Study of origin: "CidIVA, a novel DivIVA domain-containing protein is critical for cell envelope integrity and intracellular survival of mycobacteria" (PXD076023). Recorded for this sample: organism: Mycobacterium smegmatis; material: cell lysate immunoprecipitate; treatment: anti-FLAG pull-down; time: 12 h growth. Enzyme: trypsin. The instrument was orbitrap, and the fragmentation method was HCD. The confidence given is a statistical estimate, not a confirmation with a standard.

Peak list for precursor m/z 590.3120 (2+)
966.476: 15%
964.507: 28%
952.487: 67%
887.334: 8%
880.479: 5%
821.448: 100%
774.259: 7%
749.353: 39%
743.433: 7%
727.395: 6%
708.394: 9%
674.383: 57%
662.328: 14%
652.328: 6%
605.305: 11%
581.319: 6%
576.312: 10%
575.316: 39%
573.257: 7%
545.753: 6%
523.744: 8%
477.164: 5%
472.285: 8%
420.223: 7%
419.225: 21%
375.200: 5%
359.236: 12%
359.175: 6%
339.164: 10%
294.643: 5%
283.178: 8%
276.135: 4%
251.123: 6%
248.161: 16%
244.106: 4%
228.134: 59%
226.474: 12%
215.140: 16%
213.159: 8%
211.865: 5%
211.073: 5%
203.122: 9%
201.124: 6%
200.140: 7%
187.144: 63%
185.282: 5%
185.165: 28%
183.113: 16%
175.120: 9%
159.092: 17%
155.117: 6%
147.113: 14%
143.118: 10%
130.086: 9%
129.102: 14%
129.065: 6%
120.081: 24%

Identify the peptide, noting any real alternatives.
GAVMFVTDLAR (0.99)

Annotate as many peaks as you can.
F immonium: 120.08
b2: 129.07
y1: 175.12
int(VT-H2O): 183.11
a3: 200.14
int(VT): 201.12
b3: 228.13
b4: 359.18
y3: 359.24
y5: 575.32
b6: 605.31
y6: 674.38
y7: 821.45
y8: 952.49

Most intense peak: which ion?
m/z 821.448 is identified as y7, representing the last 7 residues (FVTDLAR), charge 1+.

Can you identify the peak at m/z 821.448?
It is y7 at m/z 821.448: the last 7 residues (FVTDLAR), charge 1+.

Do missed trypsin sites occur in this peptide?
Missed sites: 0.

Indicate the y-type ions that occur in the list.
y1, y3, y5, y6, y7 and y8.